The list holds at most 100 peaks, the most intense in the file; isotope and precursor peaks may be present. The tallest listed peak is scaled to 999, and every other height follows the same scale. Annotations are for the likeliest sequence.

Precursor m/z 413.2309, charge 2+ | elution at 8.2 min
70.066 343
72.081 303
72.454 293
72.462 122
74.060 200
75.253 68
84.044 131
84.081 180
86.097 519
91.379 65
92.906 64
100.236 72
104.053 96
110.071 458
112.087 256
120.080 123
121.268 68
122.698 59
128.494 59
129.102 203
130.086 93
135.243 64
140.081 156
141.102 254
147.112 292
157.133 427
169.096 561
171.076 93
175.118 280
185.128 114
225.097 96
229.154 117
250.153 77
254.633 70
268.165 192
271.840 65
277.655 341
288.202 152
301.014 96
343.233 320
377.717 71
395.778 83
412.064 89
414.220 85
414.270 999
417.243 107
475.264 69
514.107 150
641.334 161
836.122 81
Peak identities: [(84.044, "immonium E-H2O"), (86.097, "immonium L/I"), (110.071, "immonium H"), (112.087, "immonium R-NH3"), (157.133, "a2"), (175.118, "y1"), (185.128, "b2"), (277.655, "y4^2"), (288.202, "y2"), (417.243, "y3"), (641.334, "y5")]
Putative peptide: ALSHELR
Posterior probability: 99%
Alternatives: none found
Modified residues: none; Monoisotopic mass: 824.4505 Da; Bonds covered: 5 of 6; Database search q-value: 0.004; Source protein: Hydrogenase nickel incorporation protein (hypB, A0A088ND36); Position in protein: 88-94; Organism: Nitrospira moscoviensis; Neutral mass: 824.447 Da; Residues the ladder does not order: A1-L2

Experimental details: The biological source of the sample is Nitrospira moscoviensis. The protein sample was treated with trypsin for digestion. The data come from Q Exactive.